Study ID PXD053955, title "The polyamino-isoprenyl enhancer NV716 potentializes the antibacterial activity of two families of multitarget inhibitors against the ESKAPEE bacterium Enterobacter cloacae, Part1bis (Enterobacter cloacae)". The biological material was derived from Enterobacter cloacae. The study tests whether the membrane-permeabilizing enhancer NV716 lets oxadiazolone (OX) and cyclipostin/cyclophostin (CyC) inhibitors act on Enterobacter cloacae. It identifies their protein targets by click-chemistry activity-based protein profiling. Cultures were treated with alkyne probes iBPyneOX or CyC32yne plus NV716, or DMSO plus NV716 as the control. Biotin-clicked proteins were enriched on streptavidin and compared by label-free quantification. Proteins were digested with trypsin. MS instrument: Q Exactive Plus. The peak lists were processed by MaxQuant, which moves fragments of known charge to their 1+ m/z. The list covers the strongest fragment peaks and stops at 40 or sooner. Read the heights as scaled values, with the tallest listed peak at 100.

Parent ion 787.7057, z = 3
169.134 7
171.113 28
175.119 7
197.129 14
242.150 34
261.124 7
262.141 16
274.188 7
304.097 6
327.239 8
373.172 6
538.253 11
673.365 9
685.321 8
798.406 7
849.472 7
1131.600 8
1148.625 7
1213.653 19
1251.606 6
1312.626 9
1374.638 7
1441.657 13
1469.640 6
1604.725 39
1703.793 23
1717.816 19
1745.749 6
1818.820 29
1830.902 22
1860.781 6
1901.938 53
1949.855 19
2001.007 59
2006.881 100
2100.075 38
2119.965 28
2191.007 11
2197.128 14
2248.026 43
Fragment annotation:
262.141,y2 +DK
538.253,y4 +FE
685.321,y5 +F
798.406,y6 +L
1312.626,y10
1441.657,y11 +E
1604.725,y12 +Y
1703.793,y13 +V
1818.820,y14 +D
1949.855,y15 +M
2006.881,y16 +G
2119.965,y17 +L
2191.007,y18 +A
2248.026,y19 +G
171.113,b2 +IG
242.150,b3 +A
373.172,y3-18
304.097,internal-GMD
Putative peptide: IGALGMDVYENERDLFFEDK - 0.99
Precursor error: -1.8 ppm; Cleavages seen: 14 of 19; Stretches of unproven order: N11-D14, F17-E18, D19-K20